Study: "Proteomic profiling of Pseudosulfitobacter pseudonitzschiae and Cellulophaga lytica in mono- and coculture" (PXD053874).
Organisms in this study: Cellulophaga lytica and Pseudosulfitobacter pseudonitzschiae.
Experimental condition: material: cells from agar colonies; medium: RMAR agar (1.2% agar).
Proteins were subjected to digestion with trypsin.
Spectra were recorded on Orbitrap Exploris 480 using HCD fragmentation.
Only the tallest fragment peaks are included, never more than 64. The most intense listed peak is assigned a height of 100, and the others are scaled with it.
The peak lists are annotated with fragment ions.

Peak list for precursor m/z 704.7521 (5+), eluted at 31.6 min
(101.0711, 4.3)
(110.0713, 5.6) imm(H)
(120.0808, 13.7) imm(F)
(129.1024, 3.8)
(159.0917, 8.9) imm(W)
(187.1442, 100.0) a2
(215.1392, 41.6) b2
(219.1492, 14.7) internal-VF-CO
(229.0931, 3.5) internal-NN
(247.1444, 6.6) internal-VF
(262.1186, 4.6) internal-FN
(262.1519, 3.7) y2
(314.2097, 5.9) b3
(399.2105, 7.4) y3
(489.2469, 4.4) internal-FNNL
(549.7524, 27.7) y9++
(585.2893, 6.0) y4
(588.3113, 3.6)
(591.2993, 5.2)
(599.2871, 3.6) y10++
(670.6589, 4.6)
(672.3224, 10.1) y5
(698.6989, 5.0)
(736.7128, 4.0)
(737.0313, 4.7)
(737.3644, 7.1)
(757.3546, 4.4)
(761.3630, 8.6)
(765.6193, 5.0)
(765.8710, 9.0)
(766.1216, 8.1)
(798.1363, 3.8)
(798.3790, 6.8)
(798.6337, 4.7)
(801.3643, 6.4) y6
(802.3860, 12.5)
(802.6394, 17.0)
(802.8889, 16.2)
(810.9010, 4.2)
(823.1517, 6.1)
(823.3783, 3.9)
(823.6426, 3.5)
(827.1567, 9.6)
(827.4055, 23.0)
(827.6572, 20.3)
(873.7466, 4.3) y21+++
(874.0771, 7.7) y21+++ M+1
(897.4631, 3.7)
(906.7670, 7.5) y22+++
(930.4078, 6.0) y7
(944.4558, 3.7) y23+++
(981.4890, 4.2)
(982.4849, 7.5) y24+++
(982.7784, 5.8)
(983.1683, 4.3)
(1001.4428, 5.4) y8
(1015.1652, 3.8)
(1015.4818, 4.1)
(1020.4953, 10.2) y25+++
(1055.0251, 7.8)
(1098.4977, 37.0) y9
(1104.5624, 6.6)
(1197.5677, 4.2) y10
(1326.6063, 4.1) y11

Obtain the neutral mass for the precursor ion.
3518.724 Da, calculated as (m/z − 1.00728) × 5.

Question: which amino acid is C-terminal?
R, arginine.

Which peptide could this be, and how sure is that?
TIVFNNLVANKHEYLNHWEVPAEESWHSR
Match confidence: 0.99
Other possibilities: n/a

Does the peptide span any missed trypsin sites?
The number of missed sites is 1: after K11.

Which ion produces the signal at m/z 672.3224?
The annotation at m/z 672.3224 is y5, which stands for the last 5 residues (SWHSR), charge 1+.